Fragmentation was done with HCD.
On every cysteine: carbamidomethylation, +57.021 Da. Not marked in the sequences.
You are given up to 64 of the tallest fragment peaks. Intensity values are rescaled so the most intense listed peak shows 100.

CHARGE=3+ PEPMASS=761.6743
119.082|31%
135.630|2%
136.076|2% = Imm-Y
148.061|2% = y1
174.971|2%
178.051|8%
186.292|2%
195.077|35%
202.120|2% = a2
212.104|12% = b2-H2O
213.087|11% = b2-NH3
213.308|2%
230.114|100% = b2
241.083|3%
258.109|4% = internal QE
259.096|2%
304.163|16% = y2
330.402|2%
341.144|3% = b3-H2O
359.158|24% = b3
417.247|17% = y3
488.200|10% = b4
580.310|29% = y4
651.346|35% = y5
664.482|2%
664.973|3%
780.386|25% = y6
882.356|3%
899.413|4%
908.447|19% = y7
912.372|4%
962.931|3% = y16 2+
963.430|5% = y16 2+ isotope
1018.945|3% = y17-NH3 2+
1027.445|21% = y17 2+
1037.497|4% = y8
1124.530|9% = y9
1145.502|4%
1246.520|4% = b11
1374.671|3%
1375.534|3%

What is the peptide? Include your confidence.
TQEEGEERAESEQEAYLRE (confidence 99%)

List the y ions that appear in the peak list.
y1, y2, y3, y4, y5, y6, y7, y8, y9, y16 and y17.